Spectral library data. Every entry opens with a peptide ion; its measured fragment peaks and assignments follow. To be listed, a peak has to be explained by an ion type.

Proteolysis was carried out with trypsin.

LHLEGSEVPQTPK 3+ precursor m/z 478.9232
• 570.326	100 y5
• 251.148	66 b2
• 766.370	37 b7
• 102.055	26 imm. E
• 223.153	26 a2
• 327.170	21 int PQT
• 748.361	20 b7-H2O
• 345.214	14 y3
• 364.235	13 b3
• 619.320	12 b6-H2O
• 552.319	12 y5-H2O
• 637.331	10 b6
• 550.299	9 b5
• 669.398	6 y6
• 493.278	6 b4
• 473.271	5 y4
Assignment confidence: high, 99%

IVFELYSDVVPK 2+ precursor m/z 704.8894
• 185.164	100 a2
• 1196.622	89 y10
• 807.423	66 y7
• 213.160	66 b2
• 920.509	64 y8
• 1049.550	41 y9
• 120.079	37 imm. F
• 644.361	29 y6
• 489.271	21 b4
• 390.202	16 int FEL
• 360.226	13 b3
• 147.113	13 y1
• 129.101	10 y1-H2O
• 465.199	10 int YSDV
• 376.185	9 int VFE
• 442.302	8 y4
• 226.155	7 y2-H2O
• 401.203	6 int SDVV
• 302.135	4 int SDV
• 136.076	4 imm. Y
• 102.055	4 imm. E
• 284.124	3 int SDV-H2O
Assignment confidence: high, 99%

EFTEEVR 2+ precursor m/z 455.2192
• 633.320	100 y5
• 532.273	52 y4
• 403.230	43 y3
• 249.124	40 a2
• 274.188	39 y2
• 120.081	38 imm. F
• 175.119	25 y1
• 514.258	19 y4-H2O
• 360.153	10 b3-H2O
• 102.055	10 a1
• 615.310	8 y5-H2O
• 780.386	7 y6
• 385.219	5 y3-H2O
• 277.119	4 b2
• 257.161	4 y2-NH3
• 762.377	2 y6-H2O
• 112.087	1 imm. R-NH3
Assignment confidence: high, 99%

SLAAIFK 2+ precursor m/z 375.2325
• 173.128	100 a2
• 549.340	44 y5
• 294.181	30 y2
• 256.166	16 int LAA
• 201.123	15 b2
• 157.133	15 int LA-CO
• 129.103	13 y1-H2O
• 147.113	10 y1
• 478.304	7 y4
• 120.081	7 imm. F
• 407.267	6 y3
• 185.130	6 int LA
• 276.171	5 y2-H2O
• 662.427	3 y6
• 272.160	3 b3
Assignment confidence: high, 99%

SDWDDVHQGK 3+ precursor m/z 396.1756
• 967.426	100 y8-NH3
• 798.374	94 y7
• 110.071	73 imm. H
• 469.252	55 y4
• 203.069	47 b2
• 683.345	41 y6
• 568.323	31 y5
• 332.194	30 y3
• 780.356	19 y7-H2O
• 342.174	7 y6²⁺
Assignment confidence: high, 99%